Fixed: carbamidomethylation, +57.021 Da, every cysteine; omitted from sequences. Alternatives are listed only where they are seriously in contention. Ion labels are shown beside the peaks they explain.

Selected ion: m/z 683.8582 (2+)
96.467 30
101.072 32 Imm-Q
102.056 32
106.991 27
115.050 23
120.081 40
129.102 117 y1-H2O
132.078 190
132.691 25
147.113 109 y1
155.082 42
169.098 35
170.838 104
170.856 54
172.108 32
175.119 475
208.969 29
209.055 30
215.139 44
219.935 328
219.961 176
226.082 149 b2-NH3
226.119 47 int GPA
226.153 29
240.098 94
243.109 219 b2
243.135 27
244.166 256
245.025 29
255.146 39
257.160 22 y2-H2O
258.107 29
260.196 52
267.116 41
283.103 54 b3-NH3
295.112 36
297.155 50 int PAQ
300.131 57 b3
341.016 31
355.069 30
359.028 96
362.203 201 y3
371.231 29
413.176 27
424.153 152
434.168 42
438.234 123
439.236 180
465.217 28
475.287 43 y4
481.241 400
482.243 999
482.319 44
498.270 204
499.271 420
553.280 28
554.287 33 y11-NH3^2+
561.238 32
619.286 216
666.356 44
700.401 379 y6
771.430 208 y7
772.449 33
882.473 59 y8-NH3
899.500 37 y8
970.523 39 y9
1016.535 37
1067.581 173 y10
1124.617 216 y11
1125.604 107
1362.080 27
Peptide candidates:
1. NQGPAQAPQISQK (confident, 99%)
Theoretical neutral mass: 1365.7001 Da
Error: +1.3 ppm
Bonds covered: 9 of 12
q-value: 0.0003
Residues the ladder does not order: N1-Q2, P8-Q9, S11-Q12

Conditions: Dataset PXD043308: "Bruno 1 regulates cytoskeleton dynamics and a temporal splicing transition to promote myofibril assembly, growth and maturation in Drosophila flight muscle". The sample was sourced from Drosophila melanogaster. The sample: material: flight muscle. Protein digestion was performed with trypsin. The spectra come from Q Exactive HF, and fragmentation was by HCD.